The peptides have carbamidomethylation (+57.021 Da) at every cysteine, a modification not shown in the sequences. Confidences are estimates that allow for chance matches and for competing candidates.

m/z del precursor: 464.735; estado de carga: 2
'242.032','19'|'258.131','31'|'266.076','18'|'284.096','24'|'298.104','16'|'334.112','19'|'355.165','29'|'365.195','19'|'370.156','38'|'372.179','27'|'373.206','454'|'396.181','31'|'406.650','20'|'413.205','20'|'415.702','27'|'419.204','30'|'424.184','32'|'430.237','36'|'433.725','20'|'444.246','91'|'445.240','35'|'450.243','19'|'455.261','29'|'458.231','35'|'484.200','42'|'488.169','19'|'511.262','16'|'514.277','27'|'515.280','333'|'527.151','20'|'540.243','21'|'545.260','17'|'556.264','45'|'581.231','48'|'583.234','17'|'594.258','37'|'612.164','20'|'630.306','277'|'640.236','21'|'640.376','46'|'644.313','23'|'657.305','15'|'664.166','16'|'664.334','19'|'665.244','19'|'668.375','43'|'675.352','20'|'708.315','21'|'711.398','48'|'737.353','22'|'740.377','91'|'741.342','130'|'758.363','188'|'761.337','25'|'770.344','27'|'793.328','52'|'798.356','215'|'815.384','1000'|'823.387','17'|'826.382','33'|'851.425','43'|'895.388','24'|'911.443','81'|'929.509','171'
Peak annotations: 373.206 y3 +PEK, 444.246 y4 +A, 515.280 y5 +A, 630.306 y6 +D, 758.363 y7 +Q, 815.384 y8 +G, 556.264 b6, 741.342 y7-NH3, 798.356 y8-NH3, 396.181 b4-H2O
Assignment: LGQDAAPEK (99%)
PTMs: none
Elemental formula: C39H65N11O15
Calculated mass: 927.4662 Da
Explained intensity: 62%
Cleavages seen: 6 of 8
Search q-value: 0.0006
Measured neutral mass: 927.455 Da
Stretches of unproven order: P7-K9

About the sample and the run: Digestion enzyme: trypsin. Instrument for these spectra: timsTOF Pro.